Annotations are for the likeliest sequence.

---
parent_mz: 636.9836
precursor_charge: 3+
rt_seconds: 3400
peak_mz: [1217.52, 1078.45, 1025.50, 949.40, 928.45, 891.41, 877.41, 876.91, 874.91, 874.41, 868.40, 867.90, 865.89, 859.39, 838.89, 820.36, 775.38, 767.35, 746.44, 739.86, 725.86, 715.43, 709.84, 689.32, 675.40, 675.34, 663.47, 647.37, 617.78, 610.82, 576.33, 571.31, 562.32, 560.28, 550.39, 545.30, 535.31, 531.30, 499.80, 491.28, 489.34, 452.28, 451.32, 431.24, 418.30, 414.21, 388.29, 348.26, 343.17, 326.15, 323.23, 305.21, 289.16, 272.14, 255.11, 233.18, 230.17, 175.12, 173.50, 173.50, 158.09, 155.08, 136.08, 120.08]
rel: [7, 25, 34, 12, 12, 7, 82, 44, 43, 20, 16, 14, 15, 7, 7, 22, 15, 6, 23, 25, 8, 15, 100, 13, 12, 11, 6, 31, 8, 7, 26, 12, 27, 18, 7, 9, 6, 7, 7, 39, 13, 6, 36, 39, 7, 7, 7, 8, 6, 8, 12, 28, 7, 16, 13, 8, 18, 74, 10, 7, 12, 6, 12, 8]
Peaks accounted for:
y1	175.12
y2	289.16
y4	431.24
y5	560.28
y6	689.32
y7	820.36
y8	949.40
y9	1078.45
y10^2	617.78
y12^2	709.84
y13^2	767.35
b2	491.28
b3	562.32
b4	675.40
b7^2	545.30
b8^2	610.82
b9^2	675.34
b10^2	739.86
b11^2	775.38
y1-NH3	158.09
y2-NH3	272.14
y3-NH3	343.17
y4-NH3	414.21
y10-NH3	1217.52
a1	348.26
whole tag	305.21
Peptide matches:
- [TMTpro]-ADALREEMEEAANR (near certain)
Modified residues: a TMTpro tag on the N-terminus | Bonds covered: 13 of 13 | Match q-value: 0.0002 | Precursor neutral mass: 1907.929 Da

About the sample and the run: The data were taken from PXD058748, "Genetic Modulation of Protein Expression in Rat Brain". Sample origin: Rattus norvegicus. Experimental condition: material: whole brain. The sample was digested using trypsin. MS instrument: Orbitrap Fusion | fragmentation: HCD.